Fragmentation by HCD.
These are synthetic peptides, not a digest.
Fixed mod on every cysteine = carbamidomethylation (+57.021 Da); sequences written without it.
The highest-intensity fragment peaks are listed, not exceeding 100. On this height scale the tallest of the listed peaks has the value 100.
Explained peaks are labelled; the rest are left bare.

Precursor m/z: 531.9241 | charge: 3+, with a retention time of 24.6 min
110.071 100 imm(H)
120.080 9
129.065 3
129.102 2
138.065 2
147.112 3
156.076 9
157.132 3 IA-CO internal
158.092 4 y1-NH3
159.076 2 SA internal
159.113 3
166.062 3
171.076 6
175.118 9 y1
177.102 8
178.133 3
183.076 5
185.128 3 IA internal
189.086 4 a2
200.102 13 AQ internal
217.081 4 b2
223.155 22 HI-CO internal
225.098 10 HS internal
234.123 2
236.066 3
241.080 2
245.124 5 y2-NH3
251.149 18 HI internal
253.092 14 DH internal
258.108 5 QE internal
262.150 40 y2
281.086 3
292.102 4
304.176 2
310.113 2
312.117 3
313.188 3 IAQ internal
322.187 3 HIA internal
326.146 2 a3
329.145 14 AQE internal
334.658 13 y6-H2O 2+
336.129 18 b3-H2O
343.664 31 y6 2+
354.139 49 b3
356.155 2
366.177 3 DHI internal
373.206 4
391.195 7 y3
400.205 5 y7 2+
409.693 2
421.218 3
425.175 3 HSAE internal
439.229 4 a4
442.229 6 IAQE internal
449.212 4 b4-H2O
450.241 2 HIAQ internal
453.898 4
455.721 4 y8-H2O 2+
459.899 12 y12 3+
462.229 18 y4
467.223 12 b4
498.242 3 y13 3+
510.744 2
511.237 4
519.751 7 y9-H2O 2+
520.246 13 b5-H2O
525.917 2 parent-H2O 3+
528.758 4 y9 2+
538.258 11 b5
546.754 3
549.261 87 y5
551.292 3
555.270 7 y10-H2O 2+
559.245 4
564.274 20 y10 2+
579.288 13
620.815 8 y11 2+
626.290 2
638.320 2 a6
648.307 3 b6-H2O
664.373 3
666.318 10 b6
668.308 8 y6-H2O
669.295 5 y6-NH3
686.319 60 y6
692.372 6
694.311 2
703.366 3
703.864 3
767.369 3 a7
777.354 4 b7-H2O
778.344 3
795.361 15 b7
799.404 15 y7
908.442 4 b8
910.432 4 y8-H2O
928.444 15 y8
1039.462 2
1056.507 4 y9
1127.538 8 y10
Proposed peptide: TDHIAQEIHSAESR
Match confidence: firm
Elemental formula: C65H104N22O25; Mass error: -2.4 ppm; Intensity explained: 85%; Neutral mass: 1592.750 Da; Order taken from the database: none